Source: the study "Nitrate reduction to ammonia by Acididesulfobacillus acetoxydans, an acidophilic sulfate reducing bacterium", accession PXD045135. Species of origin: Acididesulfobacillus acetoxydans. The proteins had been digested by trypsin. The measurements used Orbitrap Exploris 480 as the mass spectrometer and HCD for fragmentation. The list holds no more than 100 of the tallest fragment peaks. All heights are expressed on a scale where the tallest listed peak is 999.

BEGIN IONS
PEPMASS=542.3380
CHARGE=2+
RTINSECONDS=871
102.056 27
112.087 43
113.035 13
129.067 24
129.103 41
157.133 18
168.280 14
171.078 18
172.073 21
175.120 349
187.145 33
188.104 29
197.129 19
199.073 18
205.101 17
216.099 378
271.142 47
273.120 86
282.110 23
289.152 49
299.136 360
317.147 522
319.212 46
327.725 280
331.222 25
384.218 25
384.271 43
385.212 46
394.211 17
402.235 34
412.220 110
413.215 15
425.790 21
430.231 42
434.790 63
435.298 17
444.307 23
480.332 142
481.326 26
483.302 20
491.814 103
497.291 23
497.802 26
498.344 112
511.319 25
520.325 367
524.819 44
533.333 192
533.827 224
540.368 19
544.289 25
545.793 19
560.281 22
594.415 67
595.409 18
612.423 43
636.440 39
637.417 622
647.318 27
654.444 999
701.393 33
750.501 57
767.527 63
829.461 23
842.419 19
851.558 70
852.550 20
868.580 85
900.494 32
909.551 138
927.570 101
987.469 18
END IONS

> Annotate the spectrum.
175.120 (y_1 +R), 331.222 (y_2 +R), 444.307 (y_3 +I), 654.444 (y_5 +PL), 327.725 (y_5 2+), 767.527 (y_6 +I), 384.271 (y_6 2+), 868.580 (y_7 +T), 434.790 (y_7 2+), 491.814 (y_8 2+ +N), 216.099 (b_2 +TN), 317.147 (b_3 +T), 430.231 (b_4 +I), 909.551 (b_8), 540.368 (y_4-NH3), 637.417 (y_5-NH3), 319.212 (y_5-NH3 2+), 750.501 (y_6-NH3), 425.790 (y_7-H2O 2+), 483.302 (y_8-NH3 2+), 199.073 (b_2-NH3), 299.136 (b_3-H2O), 412.220 (b_4-H2O), 188.104 (a_2), 289.152 (a_3), 402.235 (a_4), 533.333 (precursor-H2O 2+), 533.827 (precursor-NH3 2+), 480.332 (internal PLIR), 112.087 (imm. R-NH3)

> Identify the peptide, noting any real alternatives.
TNTIPLIRR (99%)

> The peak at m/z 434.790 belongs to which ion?
m/z 434.790 is identified as y_7 2+, representing the last 7 residues (TIPLIRR), charge 2+.